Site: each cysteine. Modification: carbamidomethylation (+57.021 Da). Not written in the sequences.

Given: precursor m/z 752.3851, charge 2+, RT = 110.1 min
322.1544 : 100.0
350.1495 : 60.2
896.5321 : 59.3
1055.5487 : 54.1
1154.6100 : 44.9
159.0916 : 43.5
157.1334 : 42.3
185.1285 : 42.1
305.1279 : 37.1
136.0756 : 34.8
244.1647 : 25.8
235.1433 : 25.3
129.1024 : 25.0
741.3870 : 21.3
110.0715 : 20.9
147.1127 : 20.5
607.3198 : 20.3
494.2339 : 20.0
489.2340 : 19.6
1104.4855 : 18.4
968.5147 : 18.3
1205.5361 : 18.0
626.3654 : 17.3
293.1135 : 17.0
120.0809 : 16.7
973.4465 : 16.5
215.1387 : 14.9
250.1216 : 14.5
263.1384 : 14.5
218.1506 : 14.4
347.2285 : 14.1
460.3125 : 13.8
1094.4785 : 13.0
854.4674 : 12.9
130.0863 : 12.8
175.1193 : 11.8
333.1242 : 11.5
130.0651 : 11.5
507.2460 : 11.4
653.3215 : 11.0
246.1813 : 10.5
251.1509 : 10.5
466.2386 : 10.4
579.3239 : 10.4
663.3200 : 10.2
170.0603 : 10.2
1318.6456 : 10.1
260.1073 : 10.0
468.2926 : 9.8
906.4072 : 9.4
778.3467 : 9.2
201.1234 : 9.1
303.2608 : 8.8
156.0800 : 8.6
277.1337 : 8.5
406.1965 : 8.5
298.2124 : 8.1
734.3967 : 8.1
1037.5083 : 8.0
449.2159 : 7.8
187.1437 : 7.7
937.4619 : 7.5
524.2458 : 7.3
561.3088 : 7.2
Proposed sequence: WYVSNIDGTHIAK
Confidence: confident
Also possible: -
Modifications: none; Elemental formula: C69H102N18O20; Calculated monoisotopic mass: 1502.7518 Da; Error: +2.6 ppm; From protein: Glucose-6-phosphate isomerase (GPI, P06744); Location: 182-194; Specificity: one end was not made by the enzyme; Order not shown by the fragments: W1-Y2, G8-T9, H10-I11
Peak identities:
322.1544 : 100.0 "a2"
350.1495 : 60.2 "b2"
896.5321 : 59.3 "?"
1055.5487 : 54.1 "y10"
1154.6100 : 44.9 "y11"
159.0916 : 43.5 "imm(W)"
157.1334 : 42.3 "int(IA-CO)"
185.1285 : 42.1 "int(IA)"
305.1279 : 37.1 "?"
136.0756 : 34.8 "imm(Y)"
244.1647 : 25.8 "?"
235.1433 : 25.3 "int(YV-CO)"
129.1024 : 25.0 "y1-H2O"
741.3870 : 21.3 "y7"
110.0715 : 20.9 "imm(H)"
147.1127 : 20.5 "y1"
607.3198 : 20.3 "?"
494.2339 : 20.0 "?"
489.2340 : 19.6 "?"
1104.4855 : 18.4 "?"
968.5147 : 18.3 "y9"
1205.5361 : 18.0 "?"
626.3654 : 17.3 "y6"
293.1135 : 17.0 "?"
120.0809 : 16.7 "?"
973.4465 : 16.5 "?"
215.1387 : 14.9 "?"
250.1216 : 14.5 "?"
263.1384 : 14.5 "int(YV)"
218.1506 : 14.4 "y2"
347.2285 : 14.1 "?"
460.3125 : 13.8 "?"
1094.4785 : 13.0 "?"
854.4674 : 12.9 "y8"
130.0863 : 12.8 "y1-NH3"
175.1193 : 11.8 "?"
333.1242 : 11.5 "?"
130.0651 : 11.5 "?"
507.2460 : 11.4 "?"
653.3215 : 11.0 "?"
246.1813 : 10.5 "?"
251.1509 : 10.5 "int(HI)"
466.2386 : 10.4 "?"
579.3239 : 10.4 "?"
663.3200 : 10.2 "?"
170.0603 : 10.2 "?"
1318.6456 : 10.1 "?"
260.1073 : 10.0 "?"
468.2926 : 9.8 "y4"
906.4072 : 9.4 "?"
778.3467 : 9.2 "?"
201.1234 : 9.1 "y2-NH3"
303.2608 : 8.8 "?"
156.0800 : 8.6 "?"
277.1337 : 8.5 "?"
406.1965 : 8.5 "?"
298.2124 : 8.1 "?"
734.3967 : 8.1 "?"
1037.5083 : 8.0 "?"
449.2159 : 7.8 "b3"
187.1437 : 7.7 "?"
937.4619 : 7.5 "?"
524.2458 : 7.3 "?"
561.3088 : 7.2 "?"

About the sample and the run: The sample was taken from Homo sapiens. The peptides result from digestion with trypsin. MS instrument: Q Exactive HF | fragmentation: HCD.